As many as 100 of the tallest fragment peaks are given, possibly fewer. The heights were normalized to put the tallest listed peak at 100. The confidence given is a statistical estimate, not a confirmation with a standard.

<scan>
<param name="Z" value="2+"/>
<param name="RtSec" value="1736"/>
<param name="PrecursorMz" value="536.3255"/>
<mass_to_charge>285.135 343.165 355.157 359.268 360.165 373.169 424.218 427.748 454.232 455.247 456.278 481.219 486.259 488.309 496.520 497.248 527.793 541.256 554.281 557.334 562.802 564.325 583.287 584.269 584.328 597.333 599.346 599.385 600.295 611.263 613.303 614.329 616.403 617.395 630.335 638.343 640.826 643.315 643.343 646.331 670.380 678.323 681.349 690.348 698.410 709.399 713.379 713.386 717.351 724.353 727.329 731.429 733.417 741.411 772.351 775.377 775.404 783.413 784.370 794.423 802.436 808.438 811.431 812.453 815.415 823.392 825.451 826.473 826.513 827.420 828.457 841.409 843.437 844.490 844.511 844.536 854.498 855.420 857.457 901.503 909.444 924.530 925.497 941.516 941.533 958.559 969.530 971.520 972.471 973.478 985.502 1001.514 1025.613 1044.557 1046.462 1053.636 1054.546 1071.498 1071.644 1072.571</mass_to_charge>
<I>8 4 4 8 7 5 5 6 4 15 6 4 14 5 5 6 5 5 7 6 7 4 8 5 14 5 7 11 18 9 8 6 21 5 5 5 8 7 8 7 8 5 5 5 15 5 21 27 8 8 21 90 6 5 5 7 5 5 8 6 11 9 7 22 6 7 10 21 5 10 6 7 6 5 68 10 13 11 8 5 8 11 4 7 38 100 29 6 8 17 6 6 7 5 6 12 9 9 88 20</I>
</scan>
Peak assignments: 359.27 y3+ +IVK | 488.31 y4+ +E | 616.40 y5+ +K | 731.43 y6+ +D | 844.51 y7+ +I | 958.56 y8+ +N | 713.39 b6+ | 826.47 b7+ +I | 599.39 y5-NH3+ | 826.51 y7-H2O+ | 941.53 y8-NH3+ | 1071.64 p+ | 343.17 int. NID | 486.26 int. IDKE
Candidates, best first: {"INIDKEIVK": "99%"}
Molecular formula: C48H86N12O15; Calculated monoisotopic mass: 1070.6336 Da; Explained intensity: 42%; Species: Chryseobacterium nematophagum; Observed mass: 1070.636 Da

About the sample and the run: Species: Chryseobacterium nematophagum. Recorded for this sample: material: culture supernatant (secreted proteins); time: overnight culture; extract: TCA precipitation. Digestion of the proteins employed trypsin. The mass spectrometer was timsTOF HT.